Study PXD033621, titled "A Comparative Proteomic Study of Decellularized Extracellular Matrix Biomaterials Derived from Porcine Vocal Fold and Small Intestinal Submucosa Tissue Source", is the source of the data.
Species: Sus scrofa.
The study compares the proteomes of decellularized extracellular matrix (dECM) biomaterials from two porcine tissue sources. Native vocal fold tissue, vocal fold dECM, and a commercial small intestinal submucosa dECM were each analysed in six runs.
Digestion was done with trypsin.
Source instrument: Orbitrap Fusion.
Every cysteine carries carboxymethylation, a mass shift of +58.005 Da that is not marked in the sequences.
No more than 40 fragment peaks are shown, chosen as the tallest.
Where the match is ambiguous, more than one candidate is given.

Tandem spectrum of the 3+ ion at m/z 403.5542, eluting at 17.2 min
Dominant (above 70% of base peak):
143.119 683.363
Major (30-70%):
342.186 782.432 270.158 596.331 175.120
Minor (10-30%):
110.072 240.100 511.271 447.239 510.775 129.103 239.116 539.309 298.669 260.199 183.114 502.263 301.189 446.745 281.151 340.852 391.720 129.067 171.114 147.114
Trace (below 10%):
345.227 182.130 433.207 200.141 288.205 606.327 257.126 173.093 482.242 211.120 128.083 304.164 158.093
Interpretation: GLQQVSGHGGLR (secure)
Mods: none
Calculated monoisotopic mass: 1207.6422 Da
Bond coverage: 8 of 11
Annotation:
| m/z | ion |
|---|---|
| 175.120 | y1 |
| 288.205 | y2 |
| 345.227 | y3 |
| 539.309 | y5 |
| 270.158 | y5^2 |
| 596.331 | y6 |
| 298.669 | y6^2 |
| 683.363 | y7 |
| 342.186 | y7^2 |
| 782.432 | y8 |
| 391.720 | y8^2 |
| 171.114 | b2 |
| 158.093 | y1-17 |
| 446.745 | y9-18^2 |
| 447.239 | y9-17^2 |
| 510.775 | y10-18^2 |
| 511.271 | y10-17^2 |
| 143.119 | a2 |
| 257.126 | int(QQ) |
| 110.072 | Imm-H |